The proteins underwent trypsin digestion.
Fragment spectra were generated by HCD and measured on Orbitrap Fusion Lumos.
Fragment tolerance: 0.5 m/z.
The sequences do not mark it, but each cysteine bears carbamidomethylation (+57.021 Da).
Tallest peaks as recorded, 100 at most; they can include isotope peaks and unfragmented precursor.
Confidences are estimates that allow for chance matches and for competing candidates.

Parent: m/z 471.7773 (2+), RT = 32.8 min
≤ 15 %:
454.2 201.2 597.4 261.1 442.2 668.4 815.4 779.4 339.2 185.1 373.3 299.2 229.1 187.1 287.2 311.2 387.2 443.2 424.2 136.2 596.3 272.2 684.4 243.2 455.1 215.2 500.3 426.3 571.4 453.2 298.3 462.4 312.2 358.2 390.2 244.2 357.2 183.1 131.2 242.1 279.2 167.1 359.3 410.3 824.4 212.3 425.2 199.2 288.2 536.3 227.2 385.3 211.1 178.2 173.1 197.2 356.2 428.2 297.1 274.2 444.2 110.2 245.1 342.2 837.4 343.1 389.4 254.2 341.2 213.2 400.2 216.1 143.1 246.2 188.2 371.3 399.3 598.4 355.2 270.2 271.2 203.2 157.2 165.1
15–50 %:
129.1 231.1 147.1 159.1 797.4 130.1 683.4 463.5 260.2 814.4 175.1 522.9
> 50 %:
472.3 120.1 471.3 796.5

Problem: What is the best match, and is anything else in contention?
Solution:
* KMFYLLK 0.99

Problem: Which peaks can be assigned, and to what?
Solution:
120.1 Imm-F
129.1 y(1)-H2O
136.2 Imm-Y
147.1 y(1)
243.2 y(2)-NH3 or b(2)-NH3
260.2 b(2) or y(2)
355.2 y(3)-H2O
356.2 y(3)-NH3
373.3 y(3)
390.2 b(3)-NH3
536.3 y(4)
683.4 y(5) or b(5)
779.4 b(6)-NH3
796.5 b(6)
814.4 y(6)